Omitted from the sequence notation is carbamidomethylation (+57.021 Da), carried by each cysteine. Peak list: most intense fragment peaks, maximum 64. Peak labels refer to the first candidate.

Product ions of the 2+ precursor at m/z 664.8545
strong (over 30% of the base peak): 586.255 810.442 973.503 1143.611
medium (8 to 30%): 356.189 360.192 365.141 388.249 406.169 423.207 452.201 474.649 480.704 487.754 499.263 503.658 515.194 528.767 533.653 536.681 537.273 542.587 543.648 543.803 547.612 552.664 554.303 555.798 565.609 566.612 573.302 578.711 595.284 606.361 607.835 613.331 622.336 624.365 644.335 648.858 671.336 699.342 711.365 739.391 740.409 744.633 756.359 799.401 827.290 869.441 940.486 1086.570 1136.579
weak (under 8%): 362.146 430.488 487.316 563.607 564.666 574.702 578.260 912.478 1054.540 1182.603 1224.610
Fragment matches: 388.249 (y4+) | 487.316 (y5+ +V) | 810.442 (y8+ +ADH) | 973.503 (y9+ +Y) | 1086.570 (y10+ +L) | 543.803 (y10++) | 1143.611 (y11+ +G) | 607.835 (y12++ +A) | 356.189 (b4+) | 1054.540 (b10+) | 1182.603 (b12+ +AG)
ID: NAGLYADHVLAGK [secure, 99%]
Elemental formula: C59H93N17O18 | Precursor mass error: +4.5 ppm | Matched intensity: 32% | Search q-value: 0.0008 | Observed mass: 1327.694 Da

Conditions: Digested with trypsin. Acquired on timsTOF Pro.